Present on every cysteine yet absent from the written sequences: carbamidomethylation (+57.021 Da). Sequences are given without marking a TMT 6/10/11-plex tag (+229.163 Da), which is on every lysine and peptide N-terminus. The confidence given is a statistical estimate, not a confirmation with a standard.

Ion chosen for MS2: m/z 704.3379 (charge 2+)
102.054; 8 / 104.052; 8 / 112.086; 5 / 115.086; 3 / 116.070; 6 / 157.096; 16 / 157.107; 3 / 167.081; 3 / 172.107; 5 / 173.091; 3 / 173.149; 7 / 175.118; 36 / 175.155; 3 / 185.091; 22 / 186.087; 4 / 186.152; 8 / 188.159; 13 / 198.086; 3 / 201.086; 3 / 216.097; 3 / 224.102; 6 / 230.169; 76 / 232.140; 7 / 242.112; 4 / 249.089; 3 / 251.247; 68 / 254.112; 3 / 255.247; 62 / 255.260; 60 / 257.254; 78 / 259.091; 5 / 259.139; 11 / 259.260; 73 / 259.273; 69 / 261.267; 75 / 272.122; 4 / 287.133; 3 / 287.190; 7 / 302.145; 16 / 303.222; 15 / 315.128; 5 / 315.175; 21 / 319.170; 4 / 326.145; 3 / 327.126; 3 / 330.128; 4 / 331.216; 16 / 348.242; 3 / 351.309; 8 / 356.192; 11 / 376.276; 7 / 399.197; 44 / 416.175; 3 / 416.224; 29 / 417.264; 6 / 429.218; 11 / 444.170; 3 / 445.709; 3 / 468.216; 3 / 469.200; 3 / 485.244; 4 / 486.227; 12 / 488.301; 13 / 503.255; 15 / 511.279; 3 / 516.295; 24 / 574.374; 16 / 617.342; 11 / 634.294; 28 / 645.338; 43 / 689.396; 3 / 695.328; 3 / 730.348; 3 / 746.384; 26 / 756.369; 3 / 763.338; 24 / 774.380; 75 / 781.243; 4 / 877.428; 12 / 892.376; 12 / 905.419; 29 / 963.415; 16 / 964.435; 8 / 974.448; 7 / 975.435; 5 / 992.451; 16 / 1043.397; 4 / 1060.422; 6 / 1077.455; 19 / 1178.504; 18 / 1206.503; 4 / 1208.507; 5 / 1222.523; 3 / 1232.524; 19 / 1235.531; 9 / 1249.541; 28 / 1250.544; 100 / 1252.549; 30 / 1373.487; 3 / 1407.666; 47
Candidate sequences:
1. TNAEEMSPSGR (99%)
Modified residues: only the fixed ones; Molecular formula: C53[13C]4H95N16[15N]O22S; Monoisotopic mass: 1406.6663 Da; Mass error: -3.6 ppm; Share of listed intensity explained: 44%; Bond coverage: 10 of 10; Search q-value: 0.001; Neutral mass: 1406.661 Da; Order not shown by the fragments: none
Peak assignments:
- 175.118: y1
- 232.140: y2
- 319.170: y3
- 416.224: y4
- 503.255: y5
- 634.294: y6
- 763.338: y7
- 892.376: y8
- 963.415: y9
- 1077.455: y10
- 331.216: b1
- 516.295: b3
- 645.338: b4
- 774.380: b5
- 905.419: b6
- 992.451: b7
- 157.107: y1-H2O
- 302.145: y3-NH3
- 399.197: y4-NH3
- 485.244: y5-H2O
- 486.227: y5-NH3
- 1060.422: y10-NH3
- 756.369: b5-H2O
- 974.448: b7-H2O
- 303.222: a1
- 417.264: a2
- 488.301: a3
- 617.342: a4
- 746.384: a5
- 877.428: a6
- 695.328: precursor-H2O^2
- 1407.666: precursor
- 224.102: PSG-H2O internal
- 242.112: PSG internal
- 254.112: SPS-H2O internal
- 272.122: SPS internal
- 315.128: NAE internal
- 330.128: AEE internal
- 444.170: NAEE internal
- 102.054: immonium E
- 104.052: immonium M
- 112.086: immonium R-NH3
- 230.169: whole tag

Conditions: The sample was sourced from Mytilus galloprovincialis. Enzyme: trypsin. The measurements were made on LTQ Orbitrap Elite.